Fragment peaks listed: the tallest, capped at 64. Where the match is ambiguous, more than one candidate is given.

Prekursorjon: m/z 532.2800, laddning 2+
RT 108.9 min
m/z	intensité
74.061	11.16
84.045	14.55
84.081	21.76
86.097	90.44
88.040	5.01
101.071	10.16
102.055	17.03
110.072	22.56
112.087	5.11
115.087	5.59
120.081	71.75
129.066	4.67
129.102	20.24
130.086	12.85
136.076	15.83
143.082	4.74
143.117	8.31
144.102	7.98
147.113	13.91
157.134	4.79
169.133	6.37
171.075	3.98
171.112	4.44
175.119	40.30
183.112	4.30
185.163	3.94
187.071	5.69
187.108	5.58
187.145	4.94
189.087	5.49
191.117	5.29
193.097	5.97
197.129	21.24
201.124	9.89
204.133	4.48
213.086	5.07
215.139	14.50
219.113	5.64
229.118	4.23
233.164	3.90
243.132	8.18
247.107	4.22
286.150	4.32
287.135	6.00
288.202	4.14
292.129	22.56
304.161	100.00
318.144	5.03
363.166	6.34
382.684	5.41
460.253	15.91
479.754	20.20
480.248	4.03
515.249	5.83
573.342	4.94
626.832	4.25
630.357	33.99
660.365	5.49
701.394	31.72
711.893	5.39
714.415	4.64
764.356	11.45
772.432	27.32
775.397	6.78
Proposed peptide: SGFAAGLGVER
Reliability: confident, 99%
Close rivals: none
Elemental formula: C46H74N14O15
Calculated mass: 1062.5458 Da
Bond coverage: 6 of 10
Cleavage: one end was not made by the enzyme
Residues the ladder does not order: S1-F3, G6-L7, G8-V9
Peak annotations: 175.119 = y1 +R; 304.161 = y2 +E; 460.253 = y4 +GV; 630.357 = y6 +GL; 701.394 = y7 +A; 772.432 = y8 +A; 292.129 = b3 +SGF; 363.166 = b4 +A; 286.150 = y2-H2O; 287.135 = y2-NH3; 479.754 = y10-H2O²⁺; 480.248 = y10-NH3²⁺; 101.071 = AG-CO internal; 115.087 = AA-CO internal; 129.066 = AG internal; 143.082 = AA internal; 143.117 = GL-CO internal; 171.112 = GL internal; 191.117 = FA-CO internal; 201.124 = VE-CO internal; 219.113 = FA internal; 229.118 = VE internal; 84.045 = imm. E-H2O; 86.097 = imm. L/I; 102.055 = imm. E; 112.087 = imm. R-NH3; 120.081 = imm. F

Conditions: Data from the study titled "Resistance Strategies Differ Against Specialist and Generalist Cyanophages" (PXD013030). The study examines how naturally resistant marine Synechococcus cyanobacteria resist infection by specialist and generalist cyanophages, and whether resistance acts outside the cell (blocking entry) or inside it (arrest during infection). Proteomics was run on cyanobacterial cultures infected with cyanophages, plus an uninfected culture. Experimental condition: organism: Synechococcus; treatment: cyanophage infection. Proteins were proteolysed with trypsin. Measured on Q Exactive (HCD).